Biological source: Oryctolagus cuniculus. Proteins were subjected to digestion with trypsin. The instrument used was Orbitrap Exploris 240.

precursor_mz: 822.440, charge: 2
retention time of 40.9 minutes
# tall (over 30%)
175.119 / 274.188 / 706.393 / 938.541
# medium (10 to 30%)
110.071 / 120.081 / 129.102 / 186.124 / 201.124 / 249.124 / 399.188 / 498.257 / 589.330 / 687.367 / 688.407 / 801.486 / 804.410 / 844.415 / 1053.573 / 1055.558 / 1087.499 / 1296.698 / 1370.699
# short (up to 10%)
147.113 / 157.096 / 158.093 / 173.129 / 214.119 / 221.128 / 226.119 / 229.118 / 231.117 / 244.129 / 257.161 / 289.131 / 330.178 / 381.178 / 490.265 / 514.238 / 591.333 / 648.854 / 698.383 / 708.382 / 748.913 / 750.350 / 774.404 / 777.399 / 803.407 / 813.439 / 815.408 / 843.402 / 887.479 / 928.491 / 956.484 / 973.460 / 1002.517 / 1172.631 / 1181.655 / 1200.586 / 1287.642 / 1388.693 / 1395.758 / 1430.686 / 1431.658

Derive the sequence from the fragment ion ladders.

The precursor has m/z 822.440 and charge 2+, which gives a neutral mass of 1642.865 Da.

y fragments, read from the C-terminus, starting with one water and one proton (19.018):
y1 175.119: +156.101 = R
y2 274.188: +99.069 = V
y4 490.265: +216.077 = a gap consistent with D + T, or E + S
y5 589.330: +99.065 = V
y6 688.407: +99.077 = V
y7 801.486: +113.079 = L/I
y8 938.541: +137.055 = H
y9 1053.573: +115.032 = D
y10 1181.655: +128.082 = K
y11 1296.698: +115.043 = D
y12 1395.758: +99.060 = V
MH+ minus the last y ion: 248.11 = a gap consistent with F + T

b fragments, read from the N-terminus, starting with one proton (1.007):
b2 249.124: +248.117 = a gap consistent with F + T
b? 843.402: +594.278 = an unresolved gap
b? 956.484: +113.082 = L/I
b? 1055.558: +99.074 = V
b? 1370.699: +315.141 = a gap consistent with E + W
Beyond the last b ion, up to the whole peptide (MH+, less water): 255.16 = a gap consistent with R + V

From these steps alone: (248.117 Da)VDKDHLVV(216.077 Da)VR. Mass does not tell L from I, so L stands for either.

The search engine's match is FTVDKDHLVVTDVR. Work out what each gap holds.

The gap of 248.117 is FT, calculated 248.116.
The gap of 216.077 is TD, calculated 216.075.
Its calculated mass is 1642.868 Da, and the precursor gives 1642.865.

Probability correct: 99%
Fragment annotation: 274.188 is y2 | 175.119 is y1 | 938.541 is y8 | 1053.573 is y9 | 688.407 is y6 | 801.486 is y7 | 1370.699 is b12 | 1296.698 is y11 | 249.124 is b2 | 589.330 is y5 | 1055.558 is b9 | 120.081 is imm F | 110.071 is imm H | 201.124 is internal-TV | 221.128 is a2 | 956.484 is b8 | 244.129 is internal-DK | 330.178 is b3-H2O | 813.439 is precursor-H2O++ | 231.117 is b2-H2O | 591.333 is y10++ | 698.383 is y12++ | 1181.655 is y10 | 158.093 is y1-NH3 | 843.402 is b7 | 490.265 is y4 | 648.854 is y11++ | 1395.758 is y12 | 257.161 is y2-NH3 | 173.129 is internal-TV-CO | 815.408 is a7 | 928.491 is a8 | 748.913 is y13++
Likely co-fragmented peptide: NVTELNEPLSNEER, 2+, precursor 822.39. Ions: 214.119 is b2 | 844.415 is y7 | 973.460 is y8 | 1087.499 is y9 | 1200.586 is y10 | 1430.686 is y12